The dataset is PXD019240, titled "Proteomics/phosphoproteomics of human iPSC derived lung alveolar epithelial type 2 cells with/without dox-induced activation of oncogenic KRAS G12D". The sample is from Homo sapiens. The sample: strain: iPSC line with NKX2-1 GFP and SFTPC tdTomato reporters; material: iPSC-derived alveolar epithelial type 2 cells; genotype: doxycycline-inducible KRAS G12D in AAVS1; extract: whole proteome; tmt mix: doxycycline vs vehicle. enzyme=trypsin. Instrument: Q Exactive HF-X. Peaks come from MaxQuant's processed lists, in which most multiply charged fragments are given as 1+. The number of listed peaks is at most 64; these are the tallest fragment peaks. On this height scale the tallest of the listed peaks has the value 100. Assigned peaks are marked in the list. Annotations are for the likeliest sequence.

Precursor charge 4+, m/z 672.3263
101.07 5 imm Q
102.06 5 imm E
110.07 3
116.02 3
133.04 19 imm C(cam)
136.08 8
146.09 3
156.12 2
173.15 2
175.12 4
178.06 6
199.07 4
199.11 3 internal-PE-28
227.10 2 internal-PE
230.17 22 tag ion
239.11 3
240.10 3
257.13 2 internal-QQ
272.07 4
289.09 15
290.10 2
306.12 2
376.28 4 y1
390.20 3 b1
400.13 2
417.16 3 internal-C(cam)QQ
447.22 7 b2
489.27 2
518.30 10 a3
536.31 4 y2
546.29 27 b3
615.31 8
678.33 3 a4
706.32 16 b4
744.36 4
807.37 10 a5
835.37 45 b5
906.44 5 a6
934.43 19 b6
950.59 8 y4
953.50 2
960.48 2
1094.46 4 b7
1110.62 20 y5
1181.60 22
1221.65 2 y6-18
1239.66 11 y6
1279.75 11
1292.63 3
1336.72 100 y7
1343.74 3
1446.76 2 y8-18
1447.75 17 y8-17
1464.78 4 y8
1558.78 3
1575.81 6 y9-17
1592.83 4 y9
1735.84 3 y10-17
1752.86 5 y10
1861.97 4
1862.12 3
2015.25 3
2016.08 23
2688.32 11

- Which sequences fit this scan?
  (tmt)-C(cam)GVC(cam)EVC(cam)QQPEC(cam)GK(tmt)C(cam)K(tmt)
How sure: 99%

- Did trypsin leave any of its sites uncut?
  Cleavage was missed after K14, for a total of 1.

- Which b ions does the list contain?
  b1, b2, b3, b4, b5, b6 and b7.